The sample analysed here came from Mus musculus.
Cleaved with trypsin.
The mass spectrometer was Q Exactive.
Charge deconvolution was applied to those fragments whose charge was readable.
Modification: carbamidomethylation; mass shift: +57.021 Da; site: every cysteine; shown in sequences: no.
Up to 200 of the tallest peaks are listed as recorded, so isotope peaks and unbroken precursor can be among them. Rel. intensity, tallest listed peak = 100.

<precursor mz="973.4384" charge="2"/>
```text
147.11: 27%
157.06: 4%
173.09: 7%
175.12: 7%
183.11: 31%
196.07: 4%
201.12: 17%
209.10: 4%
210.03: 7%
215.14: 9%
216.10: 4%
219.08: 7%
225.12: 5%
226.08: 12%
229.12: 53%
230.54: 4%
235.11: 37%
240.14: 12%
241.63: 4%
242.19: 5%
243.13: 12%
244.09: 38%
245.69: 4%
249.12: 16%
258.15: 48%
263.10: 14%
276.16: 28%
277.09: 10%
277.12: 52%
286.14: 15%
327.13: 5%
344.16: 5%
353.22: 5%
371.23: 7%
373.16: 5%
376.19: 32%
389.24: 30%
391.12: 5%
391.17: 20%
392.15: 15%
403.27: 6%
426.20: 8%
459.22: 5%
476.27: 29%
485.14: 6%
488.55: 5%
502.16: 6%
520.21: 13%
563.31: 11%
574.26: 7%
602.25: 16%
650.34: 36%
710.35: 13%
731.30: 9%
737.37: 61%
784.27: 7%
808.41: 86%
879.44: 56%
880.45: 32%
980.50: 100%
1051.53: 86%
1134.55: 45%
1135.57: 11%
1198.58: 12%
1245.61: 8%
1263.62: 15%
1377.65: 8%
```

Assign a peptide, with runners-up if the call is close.
LDFENEM[Oxidation]ATAASSSSLEK (99%)

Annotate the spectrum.
147.11: y1
173.09: int AT
201.12: a2
215.14: int LE-CO
216.10: int EN-CO
219.08: int M[Oxidation]A
225.12: int LE-H2O
226.08: int EN-H2O
229.12: b2
235.11: int DF-CO
243.13: int LE
244.09: int EN
249.12: int FE-CO
258.15: y2-H2O
263.10: int DF
276.16: y2
277.09: int EM[Oxidation]
277.12: int FE
371.23: y3-H2O
376.19: b3
389.24: y3
391.17: int M[Oxidation]ATA
392.15: int DFE
476.27: y4
520.21: int FENE
563.31: y5
602.25: b5-NH3
650.34: y6
731.30: b6-NH3
737.37: y7
808.41: y8
980.50: y10
1051.53: y11
1198.58: y12
1263.62: y13-CH4SO
1377.65: y14-CH4SO

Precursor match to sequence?
That is an error of 0.0 ppm, since the calculated m/z is 973.4384.